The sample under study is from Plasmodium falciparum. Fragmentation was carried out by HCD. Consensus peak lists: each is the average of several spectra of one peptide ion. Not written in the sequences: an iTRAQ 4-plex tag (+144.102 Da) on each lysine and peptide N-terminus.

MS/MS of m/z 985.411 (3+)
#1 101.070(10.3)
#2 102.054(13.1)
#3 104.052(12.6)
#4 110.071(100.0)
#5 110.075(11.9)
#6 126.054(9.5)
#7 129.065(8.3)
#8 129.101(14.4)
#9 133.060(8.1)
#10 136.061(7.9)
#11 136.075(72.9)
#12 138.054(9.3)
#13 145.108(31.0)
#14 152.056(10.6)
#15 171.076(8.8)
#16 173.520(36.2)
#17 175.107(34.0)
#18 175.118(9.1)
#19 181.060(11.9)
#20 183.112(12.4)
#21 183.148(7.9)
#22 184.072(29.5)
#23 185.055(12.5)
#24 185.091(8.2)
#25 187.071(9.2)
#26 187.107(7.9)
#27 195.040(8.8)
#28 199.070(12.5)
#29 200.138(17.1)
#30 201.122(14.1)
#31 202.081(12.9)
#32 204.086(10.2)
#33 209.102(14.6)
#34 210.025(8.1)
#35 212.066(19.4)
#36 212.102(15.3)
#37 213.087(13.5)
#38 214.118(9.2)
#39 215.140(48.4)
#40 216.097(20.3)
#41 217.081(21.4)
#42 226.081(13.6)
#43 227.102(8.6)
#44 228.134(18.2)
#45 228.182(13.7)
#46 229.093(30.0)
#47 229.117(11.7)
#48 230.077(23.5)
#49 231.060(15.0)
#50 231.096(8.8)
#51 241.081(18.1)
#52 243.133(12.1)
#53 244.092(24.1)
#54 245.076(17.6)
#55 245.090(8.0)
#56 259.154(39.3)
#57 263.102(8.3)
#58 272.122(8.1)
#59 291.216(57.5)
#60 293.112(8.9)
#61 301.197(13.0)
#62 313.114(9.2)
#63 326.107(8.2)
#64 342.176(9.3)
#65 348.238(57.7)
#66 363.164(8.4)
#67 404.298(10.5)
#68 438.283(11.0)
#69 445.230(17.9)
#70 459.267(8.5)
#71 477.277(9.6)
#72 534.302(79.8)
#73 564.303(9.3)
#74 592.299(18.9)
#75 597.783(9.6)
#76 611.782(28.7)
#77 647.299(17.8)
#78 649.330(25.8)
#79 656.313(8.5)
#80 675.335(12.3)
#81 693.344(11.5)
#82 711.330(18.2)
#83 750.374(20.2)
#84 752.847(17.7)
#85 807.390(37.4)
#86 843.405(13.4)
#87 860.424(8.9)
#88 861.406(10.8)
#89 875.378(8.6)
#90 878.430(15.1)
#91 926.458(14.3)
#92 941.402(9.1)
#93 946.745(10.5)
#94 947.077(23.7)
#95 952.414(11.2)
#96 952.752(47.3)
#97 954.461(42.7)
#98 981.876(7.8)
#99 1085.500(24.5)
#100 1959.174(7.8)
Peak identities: y1 (291.216), y2 (348.238), y3 (477.277), y4 (534.302), y5 (649.330), y6 (750.374), y7 (878.430), b1 (259.154), b2 (445.230), b3 (592.299), b4 (693.344), b5 (807.390), b6 (954.461), b7 (1085.500), b8^2 (611.782), b9^2 (647.299), b10^2 (711.330), y3-H2O (459.267), y7-H2O (860.424), y7-NH3 (861.406), b4-H2O (675.335), b11-H3PO4^2 (752.847), a3 (564.303), a6 (926.458), precursor-H3PO4^3 (952.752), internal-GE (187.071), internal-TD-H2O (199.070), internal-HA (209.102), internal-TN (216.097), internal-TD (217.081), internal-DD (231.060), internal-DQ (244.092), internal-ED (245.076), internal-FTN (363.164), immonium Q (101.070), immonium E (102.054), immonium M (104.052), immonium H (110.071), whole tag (145.108)
Leading candidate: NWFTNFMHAQT(ph)EDDDQTDGEGK
Confidence in the match: confident
Chemical formula: C117[13C]6H177N32[15N]2O47PS
Monoisotopic mass: 2953.2106 Da
Share of listed intensity explained: 52%
Order not fixed by the main ion series: T11-D15